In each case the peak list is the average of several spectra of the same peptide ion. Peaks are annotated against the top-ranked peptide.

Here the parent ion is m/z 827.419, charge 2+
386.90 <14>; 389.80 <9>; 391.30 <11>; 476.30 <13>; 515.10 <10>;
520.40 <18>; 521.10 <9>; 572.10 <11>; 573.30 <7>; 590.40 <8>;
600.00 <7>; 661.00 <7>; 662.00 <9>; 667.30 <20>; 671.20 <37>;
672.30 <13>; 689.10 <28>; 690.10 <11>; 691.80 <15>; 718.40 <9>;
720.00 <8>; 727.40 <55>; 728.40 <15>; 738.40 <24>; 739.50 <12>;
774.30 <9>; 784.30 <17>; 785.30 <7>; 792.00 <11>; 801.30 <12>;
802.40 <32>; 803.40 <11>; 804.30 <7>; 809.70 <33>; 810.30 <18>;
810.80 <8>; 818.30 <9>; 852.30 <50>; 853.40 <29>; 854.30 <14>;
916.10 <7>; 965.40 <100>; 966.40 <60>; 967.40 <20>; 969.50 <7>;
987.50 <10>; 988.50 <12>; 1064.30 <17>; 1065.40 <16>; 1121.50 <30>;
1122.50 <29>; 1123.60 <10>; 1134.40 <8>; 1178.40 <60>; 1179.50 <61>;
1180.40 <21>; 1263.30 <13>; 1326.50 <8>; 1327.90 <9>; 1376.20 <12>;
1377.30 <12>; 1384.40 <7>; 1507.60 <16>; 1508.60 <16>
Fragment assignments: y3+ (391.30) | b5+ (476.30) | b6-H2O+ (515.10) | y4+ (520.40) | b7-H2O+ (572.10) | y5+ (667.30) | b8-H2O+ (671.20) | b8-H2O+ isotope (672.30) | b8+ (689.10) | b8+ isotope (690.10) | y13++ (691.80) | y14++ (727.40) | y6+ (738.40) | y6+ isotope (739.50) | b9-H2O+ (784.30) | b9-H2O+ isotope (785.30) | y15++ (792.00) | b9+ (802.40) | b9+ isotope (803.40) | precursor-H2O++ (818.30) | y7+ (852.30) | y7+ isotope (853.40) | b10+ (916.10) | y8+ (965.40) | y8+ isotope (966.40) | b11-H2O+ (969.50) | b11+ (987.50) | y9+ (1064.30) | y10+ (1121.50) | b12+ (1134.40) | y11+ (1178.40) | b13+ (1263.30) | b15+ (1507.60) | b15+ isotope (1508.60)
Candidate sequences: {"AEAGFGGVLNAFELMK": 0.99}
Modifications: none
Molecular formula: C75H116N18O22S
Calculated mass: 1652.8232 Da
Intensity explained: 65%
Bonds covered: 13 of 15
Order taken from the database: G4-F5, L14-M15

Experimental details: This sample is of Escherichia coli origin. Peptide fragmentation: CID. Fragment masses are of low resolution, good to about 0.5 m/z.